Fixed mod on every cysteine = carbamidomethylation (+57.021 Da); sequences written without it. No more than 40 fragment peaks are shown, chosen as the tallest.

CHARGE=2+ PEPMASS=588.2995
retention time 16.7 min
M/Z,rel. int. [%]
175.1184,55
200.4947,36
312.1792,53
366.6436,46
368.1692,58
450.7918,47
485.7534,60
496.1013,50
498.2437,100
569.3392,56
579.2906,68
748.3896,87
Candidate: EVAQHIGEHR - moderate, 75%
Assigned peaks: y1 at 175.12, y2 at 312.18, y4 at 498.24, precursor-H2O²⁺ at 579.29, y6 at 748.39

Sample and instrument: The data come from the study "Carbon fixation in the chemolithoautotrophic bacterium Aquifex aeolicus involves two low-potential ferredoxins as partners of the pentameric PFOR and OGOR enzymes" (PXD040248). The sample was taken from Aquifex aeolicus. Sample details: strain: VF5; material: cells; medium: SME mineral medium with thiosulfate under H2/CO2; time: late exponential phase; extract: total protein extract (5% SDS), S-Trap digestion. Protein digestion was performed with trypsin. Instrument: Q Exactive, HCD.